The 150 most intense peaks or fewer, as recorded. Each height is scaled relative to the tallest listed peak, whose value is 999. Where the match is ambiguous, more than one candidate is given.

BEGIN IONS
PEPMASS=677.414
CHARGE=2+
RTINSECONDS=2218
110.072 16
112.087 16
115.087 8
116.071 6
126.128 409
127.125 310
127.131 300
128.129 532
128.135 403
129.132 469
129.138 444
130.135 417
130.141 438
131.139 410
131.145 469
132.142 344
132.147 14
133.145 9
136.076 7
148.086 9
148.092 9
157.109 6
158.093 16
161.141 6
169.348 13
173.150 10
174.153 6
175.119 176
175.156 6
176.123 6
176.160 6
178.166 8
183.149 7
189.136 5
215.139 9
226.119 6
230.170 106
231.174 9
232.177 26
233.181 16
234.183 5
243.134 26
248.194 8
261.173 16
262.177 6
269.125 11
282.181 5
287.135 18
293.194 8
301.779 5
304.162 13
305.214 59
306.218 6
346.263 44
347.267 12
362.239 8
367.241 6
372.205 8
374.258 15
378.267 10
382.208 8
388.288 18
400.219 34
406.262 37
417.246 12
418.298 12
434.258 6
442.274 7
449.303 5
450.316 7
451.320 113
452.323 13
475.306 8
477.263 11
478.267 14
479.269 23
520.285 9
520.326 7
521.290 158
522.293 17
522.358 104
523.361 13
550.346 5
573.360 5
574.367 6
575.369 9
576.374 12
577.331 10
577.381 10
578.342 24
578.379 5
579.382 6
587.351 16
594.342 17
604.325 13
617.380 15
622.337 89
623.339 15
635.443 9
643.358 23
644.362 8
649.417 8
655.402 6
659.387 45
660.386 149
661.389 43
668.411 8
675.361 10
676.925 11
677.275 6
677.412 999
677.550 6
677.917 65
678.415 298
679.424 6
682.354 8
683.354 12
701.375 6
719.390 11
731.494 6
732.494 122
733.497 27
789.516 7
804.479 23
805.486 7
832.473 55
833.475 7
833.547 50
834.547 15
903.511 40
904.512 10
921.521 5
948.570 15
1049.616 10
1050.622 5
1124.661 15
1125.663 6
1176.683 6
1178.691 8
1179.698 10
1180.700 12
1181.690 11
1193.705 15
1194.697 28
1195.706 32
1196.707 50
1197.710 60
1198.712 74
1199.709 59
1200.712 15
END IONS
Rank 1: (+304.21)-TDTPIAK(+304.21)
Conf.: 0.99
Other possibilities: n/a
Modifications: a TMTpro tag on the N-terminus and a TMTpro tag on K7
Monoisotopic mass: 1352.8161 Da
Share of listed intensity explained: 77%
Order taken from the database: none
Peak identities: 451.320 [y1 +K(+304.21)], 522.358 [y2 +A], 635.443 [y3 +I], 732.494 [y4 +P], 833.547 [y5 +T], 948.570 [y6 +D], 406.262 [b1 +(+304.21)-T], 521.290 [b2 +D], 622.337 [b3 +T], 719.390 [b4 +P], 832.473 [b5 +I], 903.511 [b6 +A], 604.325 [b3-H2O], 701.375 [b4-H2O], 378.267 [a1], 594.342 [a3], 804.479 [a5], 668.411 [prec-H2O^2], 677.412 [prec^2], 282.181 [int(PIA)], 305.214 [cleaved tag], 126.128 [tag reporter], 127.125 [tag reporter], 127.131 [tag reporter], 128.129 [tag reporter], 128.135 [tag reporter], 129.132 [tag reporter], 129.138 [tag reporter], 130.135 [tag reporter], 130.141 [tag reporter], 131.139 [tag reporter], 131.145 [tag reporter], 132.142 [tag reporter], 132.147 [tag reporter], 133.145 [tag reporter], 306.218 [cleaved tag+i], 452.323 [y1+i], 522.293 [b2+i], 523.361 [y2+i], 623.339 [b3+i], 677.917 [prec^2+i], 733.497 [y4+i], 805.486 [a5+i], 833.475 [b5+i], 834.547 [y5+i], 904.512 [b6+i]

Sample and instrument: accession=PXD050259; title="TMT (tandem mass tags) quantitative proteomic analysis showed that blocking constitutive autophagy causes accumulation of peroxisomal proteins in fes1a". This sample is of Arabidopsis thaliana origin. Enzymatic digestion was performed using trypsin. Note that the data were acquired on Q Exactive HF with HCD fragmentation.